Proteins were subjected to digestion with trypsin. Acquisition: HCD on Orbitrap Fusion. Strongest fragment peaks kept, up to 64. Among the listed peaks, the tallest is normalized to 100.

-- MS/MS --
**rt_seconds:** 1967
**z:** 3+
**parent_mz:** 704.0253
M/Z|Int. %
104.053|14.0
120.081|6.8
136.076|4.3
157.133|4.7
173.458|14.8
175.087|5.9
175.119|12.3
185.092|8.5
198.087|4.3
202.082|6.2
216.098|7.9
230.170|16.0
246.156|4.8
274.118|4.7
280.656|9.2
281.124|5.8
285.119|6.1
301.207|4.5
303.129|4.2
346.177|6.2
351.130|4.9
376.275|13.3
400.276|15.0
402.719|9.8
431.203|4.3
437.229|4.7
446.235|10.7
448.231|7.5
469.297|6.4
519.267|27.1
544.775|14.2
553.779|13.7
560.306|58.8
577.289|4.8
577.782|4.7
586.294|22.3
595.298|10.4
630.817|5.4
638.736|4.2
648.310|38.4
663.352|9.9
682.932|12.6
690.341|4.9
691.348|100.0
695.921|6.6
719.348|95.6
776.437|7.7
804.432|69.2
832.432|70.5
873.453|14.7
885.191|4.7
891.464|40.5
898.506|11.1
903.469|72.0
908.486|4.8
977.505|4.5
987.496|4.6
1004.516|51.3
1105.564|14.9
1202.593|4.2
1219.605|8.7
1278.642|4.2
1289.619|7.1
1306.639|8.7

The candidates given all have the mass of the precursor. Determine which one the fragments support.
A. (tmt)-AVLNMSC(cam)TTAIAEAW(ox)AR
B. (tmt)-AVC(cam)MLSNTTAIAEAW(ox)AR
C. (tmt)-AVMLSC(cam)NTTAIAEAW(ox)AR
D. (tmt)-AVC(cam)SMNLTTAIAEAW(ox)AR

Result: B, (tmt)-AVC(cam)MLSNTTAIAEAW(ox)AR. b and y ions that find a matching peak: 13 for A, 19 for B, 15 for C and 14 for D.

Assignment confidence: 90%
Peak identities: 104.053 -> immonium M | 175.119 -> y1 | 198.087 -> internal NT-H2O | 202.082 -> internal SN | 216.098 -> internal NT | 230.170 -> whole tag | 246.156 -> y2 | 274.118 -> internal AW(ox) | 285.119 -> internal SNT-H2O | 301.207 -> b1 | 303.129 -> internal SNT | 400.276 -> b2 | 431.203 -> y3-NH3 | 448.231 -> y3 | 519.267 -> y4 | 544.775 -> y10-NH3^2+ | 560.306 -> b3 | 648.310 -> y5 | 663.352 -> a4 | 691.348 -> b4 | 719.348 -> y6 | 776.437 -> a5 | 804.432 -> b5 | 832.432 -> y7 | 873.453 -> b6-H2O | 891.464 -> b6 | 903.469 -> y8 | 987.496 -> b7-H2O | 1004.516 -> y9 | 1105.564 -> y10 | 1219.605 -> y11 | 1278.642 -> b10 | 1289.619 -> y12-NH3 | 1306.639 -> y12